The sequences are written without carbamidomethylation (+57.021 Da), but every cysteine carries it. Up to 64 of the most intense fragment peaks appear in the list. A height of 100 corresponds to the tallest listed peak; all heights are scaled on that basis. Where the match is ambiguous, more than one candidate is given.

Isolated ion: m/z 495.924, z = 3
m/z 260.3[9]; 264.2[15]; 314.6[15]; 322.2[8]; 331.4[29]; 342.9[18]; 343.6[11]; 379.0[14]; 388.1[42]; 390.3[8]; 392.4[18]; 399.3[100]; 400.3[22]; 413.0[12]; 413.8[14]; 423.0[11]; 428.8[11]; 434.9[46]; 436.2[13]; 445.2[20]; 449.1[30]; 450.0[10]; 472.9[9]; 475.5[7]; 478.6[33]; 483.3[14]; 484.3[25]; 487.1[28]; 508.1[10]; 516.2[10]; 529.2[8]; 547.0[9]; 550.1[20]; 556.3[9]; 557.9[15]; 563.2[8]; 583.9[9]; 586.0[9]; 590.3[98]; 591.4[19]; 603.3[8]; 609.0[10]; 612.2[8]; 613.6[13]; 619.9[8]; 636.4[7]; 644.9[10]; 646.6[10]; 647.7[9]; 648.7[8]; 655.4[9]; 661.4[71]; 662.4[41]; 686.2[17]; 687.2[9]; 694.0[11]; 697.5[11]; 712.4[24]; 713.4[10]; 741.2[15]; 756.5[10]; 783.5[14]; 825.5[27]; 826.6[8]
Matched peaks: 590.3 [y5], 661.4 [y6 +A], 331.4 [y6²⁺], 388.1 [y7²⁺ +L], 472.9 [y9²⁺ +LG], 655.4 [b5], 712.4 [b6 +G], 825.5 [b7 +L], 449.1 [b8²⁺ +A], 550.1 [b10²⁺ +SD], 591.4 [y5 isotope], 662.4 [y6 isotope], 713.4 [b6 isotope], 826.6 [b7 isotope]
Top candidate: IMHCLGLASDIQK, 0.99
Formula: C63H108N18O19S2
Explained intensity: 37%
Bond coverage: 6 of 12
Protein's organism: Rattus norvegicus
Stretches of unproven order: I1-C4, S9-D10, I11-K13

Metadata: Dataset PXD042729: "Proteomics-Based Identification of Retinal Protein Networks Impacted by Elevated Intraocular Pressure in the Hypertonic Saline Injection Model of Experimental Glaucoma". The sample derives from Rattus norvegicus. Sample details: strain: Brown Norway; material: retina. Protein cleavage by trypsin. Run on LTQ Orbitrap Velos. Fragment tolerance: 0.5 m/z.